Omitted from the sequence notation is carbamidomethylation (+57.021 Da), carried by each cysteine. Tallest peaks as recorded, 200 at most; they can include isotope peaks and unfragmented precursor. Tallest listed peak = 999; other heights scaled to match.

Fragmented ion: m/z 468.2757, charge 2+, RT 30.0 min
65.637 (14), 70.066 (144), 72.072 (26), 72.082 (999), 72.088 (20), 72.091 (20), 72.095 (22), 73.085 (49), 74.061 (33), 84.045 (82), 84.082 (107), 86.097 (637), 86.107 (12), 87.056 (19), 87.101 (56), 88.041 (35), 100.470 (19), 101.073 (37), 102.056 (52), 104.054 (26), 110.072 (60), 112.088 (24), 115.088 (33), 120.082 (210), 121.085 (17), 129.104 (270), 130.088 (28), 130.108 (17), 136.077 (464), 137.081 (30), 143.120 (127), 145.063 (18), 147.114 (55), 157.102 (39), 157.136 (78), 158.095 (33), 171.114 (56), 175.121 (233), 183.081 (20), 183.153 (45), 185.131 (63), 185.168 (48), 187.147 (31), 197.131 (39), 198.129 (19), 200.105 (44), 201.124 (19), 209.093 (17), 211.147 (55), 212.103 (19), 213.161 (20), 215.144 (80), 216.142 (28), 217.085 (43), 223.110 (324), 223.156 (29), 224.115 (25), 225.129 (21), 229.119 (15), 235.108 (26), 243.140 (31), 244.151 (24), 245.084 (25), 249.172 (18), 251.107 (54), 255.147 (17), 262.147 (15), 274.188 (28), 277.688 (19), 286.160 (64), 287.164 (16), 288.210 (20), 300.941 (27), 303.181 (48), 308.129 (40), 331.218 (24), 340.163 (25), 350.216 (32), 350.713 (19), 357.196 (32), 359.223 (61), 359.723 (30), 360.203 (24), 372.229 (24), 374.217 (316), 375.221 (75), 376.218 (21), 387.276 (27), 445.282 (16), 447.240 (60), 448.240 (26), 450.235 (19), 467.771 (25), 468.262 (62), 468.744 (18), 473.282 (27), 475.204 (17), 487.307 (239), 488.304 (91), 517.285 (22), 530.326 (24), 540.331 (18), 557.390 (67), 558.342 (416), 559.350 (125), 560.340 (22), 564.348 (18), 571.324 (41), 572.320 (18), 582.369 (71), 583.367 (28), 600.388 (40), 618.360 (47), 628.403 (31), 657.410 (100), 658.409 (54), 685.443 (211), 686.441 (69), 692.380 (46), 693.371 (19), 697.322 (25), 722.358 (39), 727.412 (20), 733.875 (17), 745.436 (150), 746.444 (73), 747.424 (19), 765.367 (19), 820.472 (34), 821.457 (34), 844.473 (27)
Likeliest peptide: no confident match
Precursor neutral mass: 934.537 Da

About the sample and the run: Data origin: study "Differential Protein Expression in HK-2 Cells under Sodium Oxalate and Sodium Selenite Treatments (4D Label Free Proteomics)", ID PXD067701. The sample originates from Homo sapiens. Recorded for this sample: strain: HK-2; material: cells. Digestion was done with trypsin. Measured on Q Exactive (HCD).